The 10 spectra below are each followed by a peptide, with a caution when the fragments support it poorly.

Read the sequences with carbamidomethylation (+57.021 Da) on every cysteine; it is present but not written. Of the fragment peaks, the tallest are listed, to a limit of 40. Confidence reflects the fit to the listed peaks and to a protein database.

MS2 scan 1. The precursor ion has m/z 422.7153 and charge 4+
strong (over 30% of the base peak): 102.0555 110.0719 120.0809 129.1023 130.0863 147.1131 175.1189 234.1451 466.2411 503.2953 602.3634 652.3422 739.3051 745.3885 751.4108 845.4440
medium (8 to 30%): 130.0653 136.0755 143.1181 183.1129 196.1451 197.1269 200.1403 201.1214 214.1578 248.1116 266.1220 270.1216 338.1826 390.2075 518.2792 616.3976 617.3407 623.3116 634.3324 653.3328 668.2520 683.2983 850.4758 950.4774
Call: VGAHGSEEAVVFRDSK
Match probability: 90%
Peak labels: 102.0555: Imm-E, 110.0719: Imm-H, 120.0809: Imm-F, 129.1023: a2, 130.0863: y1-NH3, 147.1131: y1, 200.1403: a3, 234.1451: y2, 634.3324: y5-H2O, 652.3422: y5, 653.3328: y12-H2O(2+), 751.4108: y6, 850.4758: y7

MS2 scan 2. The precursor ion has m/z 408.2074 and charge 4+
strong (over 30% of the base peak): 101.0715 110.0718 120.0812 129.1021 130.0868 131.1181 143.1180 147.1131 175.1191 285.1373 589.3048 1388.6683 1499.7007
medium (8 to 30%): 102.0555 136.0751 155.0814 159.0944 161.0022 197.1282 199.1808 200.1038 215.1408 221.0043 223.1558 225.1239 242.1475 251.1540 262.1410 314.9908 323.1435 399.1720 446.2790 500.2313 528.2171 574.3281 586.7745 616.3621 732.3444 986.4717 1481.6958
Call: LQAQWEREERER
Match probability: 90%
Peak labels: 101.0715: Imm-Q, 102.0555: Imm-E, 159.0944: Imm-W, 175.1191: y1, 225.1239: b2-NH3, 242.1475: b2, 586.7745: y8-NH3(2+), 589.3048: y4, 986.4717: y7-NH3, 1388.6683: y10, 1499.7007: y11-NH3

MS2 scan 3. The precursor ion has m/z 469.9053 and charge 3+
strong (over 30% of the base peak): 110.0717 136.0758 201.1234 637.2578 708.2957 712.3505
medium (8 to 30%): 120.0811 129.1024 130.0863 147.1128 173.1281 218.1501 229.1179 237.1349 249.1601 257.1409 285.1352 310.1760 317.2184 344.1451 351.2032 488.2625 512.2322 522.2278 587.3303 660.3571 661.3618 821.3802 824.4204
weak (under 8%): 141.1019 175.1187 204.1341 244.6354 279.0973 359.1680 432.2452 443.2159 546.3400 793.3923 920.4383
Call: DRSYDALVHFGK
Match probability: 99%
Peak labels: 110.0717: Imm-H, 120.0811: Imm-F, 129.1024: y1-H2O, 130.0863: y1-NH3, 136.0758: Imm-Y, 147.1128: y1, 204.1341: y2, 237.1349: internal-VH, 244.6354: y4(2+), 257.1409: internal-HF-CO, 279.0973: internal-YD, 285.1352: internal-HF, 351.2032: y3, 359.1680: b3, 488.2625: y4, 522.2278: b4, 587.3303: y5, 637.2578: b5, 708.2957: b6, 821.3802: b7

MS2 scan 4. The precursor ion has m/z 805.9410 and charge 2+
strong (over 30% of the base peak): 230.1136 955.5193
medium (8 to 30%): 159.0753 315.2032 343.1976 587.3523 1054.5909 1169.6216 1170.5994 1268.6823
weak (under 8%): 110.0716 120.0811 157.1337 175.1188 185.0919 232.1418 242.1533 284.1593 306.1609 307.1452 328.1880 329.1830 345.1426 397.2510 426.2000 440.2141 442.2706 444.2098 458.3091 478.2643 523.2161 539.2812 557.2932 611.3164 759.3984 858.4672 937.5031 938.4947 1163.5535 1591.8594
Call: TGAIVDVPVGDELLGR
Match probability: 99%
Peak labels: 159.0753: b2, 175.1188: y1, 230.1136: b3, 232.1418: y2, 315.2032: a4, 328.1880: internal-IVD, 343.1976: b4, 442.2706: b5, 458.3091: y4, 478.2643: y9(2+), 539.2812: b6-H2O, 557.2932: b6, 587.3523: y5, 759.3984: y7, 858.4672: y8, 937.5031: y9-H2O, 938.4947: y9-NH3, 955.5193: y9, 1054.5909: y10, 1169.6216: y11, 1268.6823: y12

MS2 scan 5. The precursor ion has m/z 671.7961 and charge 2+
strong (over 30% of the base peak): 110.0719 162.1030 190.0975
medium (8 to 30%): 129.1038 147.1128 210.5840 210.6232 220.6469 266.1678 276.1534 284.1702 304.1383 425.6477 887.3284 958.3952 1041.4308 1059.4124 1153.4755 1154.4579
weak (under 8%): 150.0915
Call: LNLCEDGPCHK
Match probability: 60%
Peak labels: 110.0719: Imm-H, 129.1038: y1-H2O, 147.1128: y1, 284.1702: y2, 1041.4308: b9-H2O, 1059.4124: b9

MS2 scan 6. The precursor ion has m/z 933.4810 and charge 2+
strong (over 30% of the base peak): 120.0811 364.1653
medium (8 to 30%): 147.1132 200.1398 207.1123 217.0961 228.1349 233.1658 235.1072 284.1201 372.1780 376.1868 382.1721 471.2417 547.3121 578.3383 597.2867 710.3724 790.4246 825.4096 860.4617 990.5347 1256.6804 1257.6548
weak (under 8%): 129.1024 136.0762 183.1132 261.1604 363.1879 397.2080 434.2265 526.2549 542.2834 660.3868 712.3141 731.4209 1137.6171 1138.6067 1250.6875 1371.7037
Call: FSFIDPADIEAIIASEK
Match probability: 99%
Peak labels: 120.0811: Imm-F, 129.1024: y1-H2O, 147.1132: y1, 207.1123: a2, 217.0961: b2-H2O, 233.1658: internal-FI-CO, 235.1072: b2, 261.1604: internal-FI, 363.1879: y3, 364.1653: b3-H2O, 376.1868: internal-FID, 382.1721: b3, 397.2080: internal-IDPA, 434.2265: y4, 526.2549: internal-PADIE, 547.3121: y5, 597.2867: internal-PADIEA, 660.3868: y6, 731.4209: y7, 860.4617: y8, 1256.6804: y12, 1371.7037: y13

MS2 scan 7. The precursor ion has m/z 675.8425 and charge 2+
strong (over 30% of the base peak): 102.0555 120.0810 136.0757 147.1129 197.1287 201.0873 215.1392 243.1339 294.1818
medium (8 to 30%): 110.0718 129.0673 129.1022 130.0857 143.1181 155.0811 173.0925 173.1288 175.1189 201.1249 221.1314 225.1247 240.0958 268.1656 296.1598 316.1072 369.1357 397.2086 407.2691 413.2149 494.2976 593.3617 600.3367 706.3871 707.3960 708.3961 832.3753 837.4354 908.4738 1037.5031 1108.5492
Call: ELAEAEDVSIFK
Match probability: 99%
Peak labels: 102.0555: a1, 120.0810: Imm-F, 129.1022: y1-H2O, 130.0857: y1-NH3, 147.1129: y1, 173.0925: internal-AE-CO, 173.1288: internal-SI-CO, 201.0873: internal-AE, 201.1249: internal-SI, 215.1392: a2, 225.1247: b2-H2O, 243.1339: b2, 294.1818: y2, 296.1598: b3-H2O, 407.2691: y3, 494.2976: y4, 593.3617: y5, 708.3961: y6, 837.4354: y7, 908.4738: y8, 1108.5492: y10

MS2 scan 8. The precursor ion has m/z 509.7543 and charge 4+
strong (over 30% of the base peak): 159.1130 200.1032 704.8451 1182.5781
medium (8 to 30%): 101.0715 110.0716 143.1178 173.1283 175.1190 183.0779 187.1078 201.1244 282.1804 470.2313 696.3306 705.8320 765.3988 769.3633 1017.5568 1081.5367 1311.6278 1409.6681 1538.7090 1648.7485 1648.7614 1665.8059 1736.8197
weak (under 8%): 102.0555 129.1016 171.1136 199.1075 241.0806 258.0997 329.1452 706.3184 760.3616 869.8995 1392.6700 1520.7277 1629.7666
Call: LSVAQEPETCRPHSTPAR
Match probability: 99%
Peak labels: 101.0715: Imm-Q, 102.0555: Imm-E, 110.0716: Imm-H, 143.1178: internal-VA-CO, 159.1130: internal-SV-CO, 171.1136: internal-VA, 173.1283: a2, 175.1190: y1, 187.1078: internal-SV, 199.1075: internal-TP, 200.1032: internal-AQ, 201.1244: b2, 282.1804: b3-H2O, 329.1452: internal-AQE, 470.2313: y12(3+), 696.3306: y12-NH3(2+), 704.8451: y12(2+), 760.3616: y13-H2O(2+), 765.3988: y7, 769.3633: y13(2+), 1081.5367: y9, 1182.5781: y10, 1311.6278: y11, 1648.7485: y14-NH3, 1736.8197: y15

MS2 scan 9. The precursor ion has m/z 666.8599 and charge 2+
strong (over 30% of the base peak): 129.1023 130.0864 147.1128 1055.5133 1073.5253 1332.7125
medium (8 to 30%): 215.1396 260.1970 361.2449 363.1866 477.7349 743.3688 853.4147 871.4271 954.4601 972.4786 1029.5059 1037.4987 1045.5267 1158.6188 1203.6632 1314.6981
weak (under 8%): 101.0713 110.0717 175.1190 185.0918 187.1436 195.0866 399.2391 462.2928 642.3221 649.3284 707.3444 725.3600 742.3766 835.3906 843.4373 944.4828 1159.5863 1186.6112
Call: ELRENTQTTIK
Match probability: 99%
Peak labels: 101.0713: Imm-Q, 129.1023: y1-H2O, 130.0864: y1-NH3, 147.1128: y1, 215.1396: a2, 260.1970: y2, 361.2449: y3, 363.1866: b6-H2O(2+), 399.2391: b3, 462.2928: y4, 477.7349: b8-H2O(2+), 642.3221: b5, 725.3600: b6-H2O, 743.3688: b6, 843.4373: a7, 853.4147: b7-H2O, 871.4271: b7, 944.4828: a8, 954.4601: b8-H2O, 972.4786: b8, 1045.5267: a9, 1055.5133: b9-H2O, 1073.5253: b9, 1158.6188: a10, 1186.6112: b10, 1203.6632: y10, 1332.7125: precursor

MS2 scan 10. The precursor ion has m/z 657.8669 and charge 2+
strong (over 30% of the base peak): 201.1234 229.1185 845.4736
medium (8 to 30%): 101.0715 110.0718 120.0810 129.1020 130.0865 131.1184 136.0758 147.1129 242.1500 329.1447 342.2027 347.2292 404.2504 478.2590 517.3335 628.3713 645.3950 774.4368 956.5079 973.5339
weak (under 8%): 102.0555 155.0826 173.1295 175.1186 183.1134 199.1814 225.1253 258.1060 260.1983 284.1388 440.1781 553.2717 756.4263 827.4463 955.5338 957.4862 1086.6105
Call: DLLQAEQLGSLK
Match probability: 99%
Peak labels: 101.0715: Imm-Q, 102.0555: Imm-E, 129.1020: y1-H2O, 130.0865: y1-NH3, 147.1129: y1, 201.1234: a2, 229.1185: b2, 242.1500: internal-LQ, 260.1983: y2, 329.1447: internal-QAE, 342.2027: b3, 347.2292: y3, 404.2504: y4, 517.3335: y5, 628.3713: y6-NH3, 645.3950: y6, 756.4263: y7-H2O, 774.4368: y7, 845.4736: y8, 956.5079: y9-NH3, 973.5339: y9, 1086.6105: y10

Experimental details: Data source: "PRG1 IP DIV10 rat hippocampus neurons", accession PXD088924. This sample is of Rattus norvegicus origin. Protease used: trypsin. Measured on Q Exactive HF-X. Note that fragments of known charge are reported as if singly charged.